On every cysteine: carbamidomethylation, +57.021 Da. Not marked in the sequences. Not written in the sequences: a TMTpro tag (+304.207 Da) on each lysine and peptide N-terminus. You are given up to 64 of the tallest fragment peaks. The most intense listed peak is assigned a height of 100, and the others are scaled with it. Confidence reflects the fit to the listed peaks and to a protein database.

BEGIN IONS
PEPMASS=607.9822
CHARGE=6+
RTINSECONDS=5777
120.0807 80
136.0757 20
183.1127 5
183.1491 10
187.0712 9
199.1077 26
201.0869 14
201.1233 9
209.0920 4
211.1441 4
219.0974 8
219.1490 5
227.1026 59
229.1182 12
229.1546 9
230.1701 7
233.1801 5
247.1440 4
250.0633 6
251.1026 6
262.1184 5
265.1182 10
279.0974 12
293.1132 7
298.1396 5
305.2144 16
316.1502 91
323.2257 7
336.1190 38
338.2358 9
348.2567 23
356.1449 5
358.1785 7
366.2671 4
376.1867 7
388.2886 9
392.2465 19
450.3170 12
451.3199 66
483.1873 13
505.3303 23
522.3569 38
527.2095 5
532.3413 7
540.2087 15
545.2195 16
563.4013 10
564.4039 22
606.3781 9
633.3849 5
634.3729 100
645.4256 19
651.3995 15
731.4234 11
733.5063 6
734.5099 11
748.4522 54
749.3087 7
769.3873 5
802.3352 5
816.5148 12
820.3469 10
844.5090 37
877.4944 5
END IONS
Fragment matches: 120.08 imm F; 183.15 internal PL-CO; 187.07 internal GE; 199.11 internal EP-CO; 201.09 internal EA; 201.12 internal VE-CO; 209.09 internal EP-H2O; 211.14 internal PL; 219.15 internal FV-CO; 227.10 internal EP; 229.12 internal VE; 247.14 internal FV; 298.14 internal PEA; 305.21 tag ion; 356.14 internal EPE; 358.18 internal EFV-H2O; 376.19 internal EFV; 392.25 b1; 451.32 y1; 505.33 b2; 522.36 y2; 545.22 internal PSSGTD; 606.38 a3; 633.38 y3-H2O; 634.37 b3; 651.40 y3; 731.42 b4; 748.45 y4; 816.51 a5; 844.51 b5; 877.49 y5
First choice: SLEPLPSSGTDFGALGEEAEFVEVEPEAK (strong)
Elemental formula: C150[13C]14H254N32[15N]4O56; Mass error: +0.3 ppm; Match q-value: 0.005; Protein match: Sorting and assembly machinery component 50 homolog (Samm50, Q6AXV4); Location: 8-36; Species: Rattus norvegicus; Neutral mass: 3641.850 Da; Residues the ladder does not order: P6-V24

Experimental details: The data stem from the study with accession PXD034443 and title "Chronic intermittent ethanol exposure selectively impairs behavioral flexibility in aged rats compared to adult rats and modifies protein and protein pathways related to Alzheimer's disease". The biological source of the sample is Rattus norvegicus. Recorded for this sample: material: hippocampus; time: aged (70 weeks old at start); tmt mix: ethanol gavage and water gavage rats; fraction: 13. Protease for the digest: trypsin. Data were collected on Q Exactive HF.